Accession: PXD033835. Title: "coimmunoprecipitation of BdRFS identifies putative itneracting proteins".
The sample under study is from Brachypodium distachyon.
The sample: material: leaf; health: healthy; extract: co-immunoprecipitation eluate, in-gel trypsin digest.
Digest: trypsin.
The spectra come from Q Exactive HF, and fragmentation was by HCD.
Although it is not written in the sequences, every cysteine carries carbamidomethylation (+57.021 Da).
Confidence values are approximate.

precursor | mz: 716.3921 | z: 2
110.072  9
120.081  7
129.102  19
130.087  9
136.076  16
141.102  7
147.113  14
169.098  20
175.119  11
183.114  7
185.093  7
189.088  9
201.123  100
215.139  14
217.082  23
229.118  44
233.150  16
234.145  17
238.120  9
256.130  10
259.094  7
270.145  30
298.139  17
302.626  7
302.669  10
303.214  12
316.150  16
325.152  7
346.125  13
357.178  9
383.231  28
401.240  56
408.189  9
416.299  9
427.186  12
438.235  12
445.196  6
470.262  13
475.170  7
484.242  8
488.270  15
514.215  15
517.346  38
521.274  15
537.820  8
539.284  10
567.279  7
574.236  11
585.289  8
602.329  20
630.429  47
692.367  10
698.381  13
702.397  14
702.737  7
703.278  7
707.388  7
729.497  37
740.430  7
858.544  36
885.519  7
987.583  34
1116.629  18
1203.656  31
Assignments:
147.113 y1+ +K
303.214 y2+ +R
416.299 y3+ +L
517.346 y4+ +T
630.429 y5+ +I
729.497 y6+ +V
858.544 y7+ +E
987.583 y8+ +E
1116.629 y9+ +E
1203.656 y10+ +S
602.329 y10++
229.118 b2+ +DL
316.150 b3+ +S
445.196 b4+ +E
574.236 b5+ +E
703.278 b6+ +E
129.102 y1-H2O+
130.087 y1-NH3+
298.139 b3-H2O+
427.186 b4-H2O+
201.123 a2+
707.388 parent-H2O++
189.088 internal-SE-CO
215.139 internal-IT
217.082 internal-SE
259.094 internal-EE
346.125 internal-SEE
475.170 internal-SEEE
Interpretation: DLSEEEVITLRK
Conf.: almost certain
Mods: none
Formula: C61H106N16O23
Mass error: +5.6 ppm
Backbone bonds with an ion: 10 of 11
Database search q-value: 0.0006
Protein match: 30S ribosomal protein S13, chloroplastic (LOC100833335, I1GP27)
Residues: 91-102
Organism: Brachypodium distachyon
Stretches of unproven order: D1-L2